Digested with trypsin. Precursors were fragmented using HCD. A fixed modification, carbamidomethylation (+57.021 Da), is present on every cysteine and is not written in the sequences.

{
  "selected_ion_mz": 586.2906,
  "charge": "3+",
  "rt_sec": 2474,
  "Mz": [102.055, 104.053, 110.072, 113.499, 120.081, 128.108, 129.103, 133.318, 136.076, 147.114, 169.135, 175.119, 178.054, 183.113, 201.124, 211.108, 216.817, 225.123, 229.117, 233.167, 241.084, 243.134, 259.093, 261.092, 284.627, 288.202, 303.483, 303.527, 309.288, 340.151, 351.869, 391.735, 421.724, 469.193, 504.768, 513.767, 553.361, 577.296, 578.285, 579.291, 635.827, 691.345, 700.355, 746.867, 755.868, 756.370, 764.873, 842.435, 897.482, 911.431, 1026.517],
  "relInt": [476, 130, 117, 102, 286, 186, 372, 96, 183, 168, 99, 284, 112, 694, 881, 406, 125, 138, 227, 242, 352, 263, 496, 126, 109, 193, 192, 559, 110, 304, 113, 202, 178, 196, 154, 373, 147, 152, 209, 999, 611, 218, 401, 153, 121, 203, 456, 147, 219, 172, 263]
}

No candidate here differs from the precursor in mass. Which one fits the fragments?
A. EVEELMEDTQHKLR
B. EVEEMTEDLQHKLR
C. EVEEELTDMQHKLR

Choice A (EVEELMEDTQHKLR).

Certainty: 99%
Marked peaks: 579.29 (y9²⁺), 201.12 (a2), 635.83 (y10²⁺), 259.09 (internal EE), 102.06 (a1), 764.87 (y12²⁺), 211.11 (b2-H2O), 700.36 (y11²⁺), 513.77 (y8²⁺), 340.15 (b3-H2O), 175.12 (y1), 1026.52 (y8), 243.13 (internal EL), 229.12 (b2), 897.48 (y7), 691.35 (y11-H2O²⁺), 756.37 (y12-NH3²⁺), 391.74 (y6²⁺), 469.19 (b4-H2O), 288.20 (y2), 504.77 (y8-H2O²⁺), 553.36 (y4), 225.12 (internal EL-H2O), 104.05 (imm(M)), 261.09 (internal ME), 755.87 (y12-H2O²⁺), 110.07 (imm(H))